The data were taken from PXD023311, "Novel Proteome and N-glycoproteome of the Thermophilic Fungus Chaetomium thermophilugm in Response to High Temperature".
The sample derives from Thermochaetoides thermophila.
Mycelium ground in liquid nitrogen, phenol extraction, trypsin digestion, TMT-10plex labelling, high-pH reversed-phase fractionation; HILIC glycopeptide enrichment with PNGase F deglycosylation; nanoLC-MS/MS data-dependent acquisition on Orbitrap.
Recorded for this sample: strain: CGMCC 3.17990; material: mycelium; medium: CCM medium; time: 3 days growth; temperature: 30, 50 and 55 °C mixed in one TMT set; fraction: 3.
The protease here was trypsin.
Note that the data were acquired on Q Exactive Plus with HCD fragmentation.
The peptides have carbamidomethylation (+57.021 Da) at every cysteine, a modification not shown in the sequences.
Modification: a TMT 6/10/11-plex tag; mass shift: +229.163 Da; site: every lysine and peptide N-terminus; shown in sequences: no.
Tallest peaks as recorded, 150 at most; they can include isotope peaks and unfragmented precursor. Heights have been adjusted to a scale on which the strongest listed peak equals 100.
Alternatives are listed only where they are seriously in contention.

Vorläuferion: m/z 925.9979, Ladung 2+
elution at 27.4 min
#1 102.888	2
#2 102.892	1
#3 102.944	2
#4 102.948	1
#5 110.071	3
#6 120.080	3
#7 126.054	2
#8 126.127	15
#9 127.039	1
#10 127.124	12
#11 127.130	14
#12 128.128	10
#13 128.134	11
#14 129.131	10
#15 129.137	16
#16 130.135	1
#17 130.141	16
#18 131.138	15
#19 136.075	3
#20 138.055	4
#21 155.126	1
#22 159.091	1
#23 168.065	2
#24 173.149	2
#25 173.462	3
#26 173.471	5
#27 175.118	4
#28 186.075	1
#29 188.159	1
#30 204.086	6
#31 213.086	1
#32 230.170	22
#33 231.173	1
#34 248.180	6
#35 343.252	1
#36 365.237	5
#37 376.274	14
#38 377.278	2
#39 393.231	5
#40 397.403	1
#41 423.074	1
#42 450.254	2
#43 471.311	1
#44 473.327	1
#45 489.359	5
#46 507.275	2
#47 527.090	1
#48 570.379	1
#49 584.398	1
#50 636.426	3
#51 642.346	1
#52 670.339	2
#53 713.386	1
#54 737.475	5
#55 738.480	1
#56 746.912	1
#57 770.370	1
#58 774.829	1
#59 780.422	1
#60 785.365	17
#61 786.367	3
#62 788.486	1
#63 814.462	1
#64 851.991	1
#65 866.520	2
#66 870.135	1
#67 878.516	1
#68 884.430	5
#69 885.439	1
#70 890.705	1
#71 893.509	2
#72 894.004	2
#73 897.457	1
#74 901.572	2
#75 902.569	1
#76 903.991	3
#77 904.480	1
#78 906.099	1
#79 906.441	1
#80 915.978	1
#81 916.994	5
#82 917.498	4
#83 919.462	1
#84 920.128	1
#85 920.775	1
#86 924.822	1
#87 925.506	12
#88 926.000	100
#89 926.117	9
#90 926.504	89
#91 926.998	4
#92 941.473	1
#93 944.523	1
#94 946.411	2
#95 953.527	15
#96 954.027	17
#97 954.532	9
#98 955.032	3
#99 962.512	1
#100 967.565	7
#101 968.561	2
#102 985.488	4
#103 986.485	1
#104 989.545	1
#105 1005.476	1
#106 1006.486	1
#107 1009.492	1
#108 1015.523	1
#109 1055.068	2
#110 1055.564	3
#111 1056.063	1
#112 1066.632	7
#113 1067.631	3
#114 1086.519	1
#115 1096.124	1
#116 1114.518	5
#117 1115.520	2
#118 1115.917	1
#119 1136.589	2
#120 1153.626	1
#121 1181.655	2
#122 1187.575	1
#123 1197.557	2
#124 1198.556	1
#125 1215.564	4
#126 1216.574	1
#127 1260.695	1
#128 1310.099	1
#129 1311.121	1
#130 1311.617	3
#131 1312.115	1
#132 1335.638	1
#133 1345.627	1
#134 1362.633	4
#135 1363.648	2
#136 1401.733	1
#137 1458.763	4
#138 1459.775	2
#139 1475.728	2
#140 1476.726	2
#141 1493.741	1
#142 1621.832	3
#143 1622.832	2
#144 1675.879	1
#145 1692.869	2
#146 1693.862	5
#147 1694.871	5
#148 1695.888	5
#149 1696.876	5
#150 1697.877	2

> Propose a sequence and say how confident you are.
  YGGYDVTETFIK	99%

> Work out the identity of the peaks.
[(120.08, "imm. F"), (126.13, "reporter"), (127.12, "reporter"), (127.13, "reporter"), (128.13, "reporter"), (128.13, "reporter"), (129.13, "reporter"), (129.14, "reporter"), (130.14, "reporter"), (130.14, "reporter"), (131.14, "reporter"), (136.08, "imm. Y"), (230.17, "whole tag"), (231.17, "whole tag M+1"), (365.24, "a1"), (376.27, "y1"), (377.28, "y1 M+1"), (393.23, "b1"), (450.25, "b2"), (489.36, "y2"), (507.28, "b3"), (636.43, "y3"), (642.35, "a4"), (670.34, "b4"), (737.48, "y4"), (738.48, "y4 M+1"), (785.37, "b5"), (786.37, "b5 M+1"), (866.52, "y5"), (884.43, "b6"), (885.44, "b6 M+1"), (916.99, "p-H2O++"), (917.50, "p-H2O++ M+1"), (926.00, "p++"), (926.50, "p++ M+1"), (927.00, "p++ M+2"), (967.57, "y6"), (968.56, "y6 M+1"), (985.49, "b7"), (986.49, "b7 M+1"), (1066.63, "y7"), (1067.63, "y7 M+1"), (1114.52, "b8"), (1115.52, "b8 M+1"), (1181.66, "y8"), (1187.58, "a9"), (1197.56, "b9-H2O"), (1198.56, "b9-H2O M+1"), (1215.56, "b9"), (1216.57, "b9 M+1"), (1362.63, "b10"), (1363.65, "b10 M+1"), (1401.73, "y10"), (1458.76, "y11"), (1459.78, "y11 M+1"), (1475.73, "b11"), (1476.73, "b11 M+1")]

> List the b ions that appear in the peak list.
b1, b2, b3, b4, b5, b6, b7, b8, b9, b10 and b11.

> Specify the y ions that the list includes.
y1, y2, y3, y4, y5, y6, y7, y8, y10 and y11.